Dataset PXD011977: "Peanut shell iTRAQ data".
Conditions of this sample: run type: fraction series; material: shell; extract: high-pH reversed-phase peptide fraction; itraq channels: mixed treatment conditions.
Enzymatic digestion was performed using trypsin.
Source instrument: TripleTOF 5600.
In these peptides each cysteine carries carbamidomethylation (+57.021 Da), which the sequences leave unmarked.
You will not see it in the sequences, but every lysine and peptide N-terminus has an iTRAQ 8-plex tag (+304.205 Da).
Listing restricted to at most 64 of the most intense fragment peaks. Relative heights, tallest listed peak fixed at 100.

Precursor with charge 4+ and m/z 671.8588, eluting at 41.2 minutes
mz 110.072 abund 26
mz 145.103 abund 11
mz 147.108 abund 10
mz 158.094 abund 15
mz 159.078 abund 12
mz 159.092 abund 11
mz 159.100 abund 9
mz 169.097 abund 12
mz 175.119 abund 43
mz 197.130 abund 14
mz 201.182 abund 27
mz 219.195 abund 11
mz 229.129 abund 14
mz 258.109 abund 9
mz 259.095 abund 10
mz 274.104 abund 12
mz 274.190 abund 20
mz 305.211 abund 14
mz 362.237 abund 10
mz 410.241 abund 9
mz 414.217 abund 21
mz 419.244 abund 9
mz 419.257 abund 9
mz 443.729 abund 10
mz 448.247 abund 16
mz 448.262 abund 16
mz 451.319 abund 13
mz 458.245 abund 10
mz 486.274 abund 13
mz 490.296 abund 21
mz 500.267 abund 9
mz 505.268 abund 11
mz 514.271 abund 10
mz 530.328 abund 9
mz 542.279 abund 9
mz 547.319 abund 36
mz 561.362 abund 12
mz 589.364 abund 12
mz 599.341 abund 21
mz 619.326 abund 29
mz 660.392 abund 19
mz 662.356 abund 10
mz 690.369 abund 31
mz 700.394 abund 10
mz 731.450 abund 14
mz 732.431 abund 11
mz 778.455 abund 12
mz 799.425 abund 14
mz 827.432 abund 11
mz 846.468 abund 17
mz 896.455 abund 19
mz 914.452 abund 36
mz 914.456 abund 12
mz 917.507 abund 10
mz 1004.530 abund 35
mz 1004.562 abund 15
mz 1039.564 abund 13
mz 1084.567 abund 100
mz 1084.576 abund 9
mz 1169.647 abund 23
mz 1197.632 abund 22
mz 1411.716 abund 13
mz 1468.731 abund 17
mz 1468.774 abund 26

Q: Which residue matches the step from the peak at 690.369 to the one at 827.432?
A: It works out to 137.063, which fits histidine (H) (residue mass 137.059).

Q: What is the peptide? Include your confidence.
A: GQEAHSLGLVDGLVSADALVTTAR
Confidence: high, 99%

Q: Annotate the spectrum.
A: b8 1084.567, y1 175.119, y5 547.319, y10 1004.530, b4 690.369, b3 619.326, imm(H) 110.072, b12 1468.774, b21^2 1169.647, b9 1197.632, b5^2 414.217, b2 490.296, b9^2 599.341, b6-H2O 896.455, y6 660.392, y8 846.468, y4 448.247, y1-NH3 158.094, y7 731.450, whole tag 305.211, y2-NH3 229.129, int SAD 274.104, b6 914.456, b7-H2O^2 505.268, b5 827.432, b7^2 514.271, b1 362.237, y9 917.507, int QE 258.109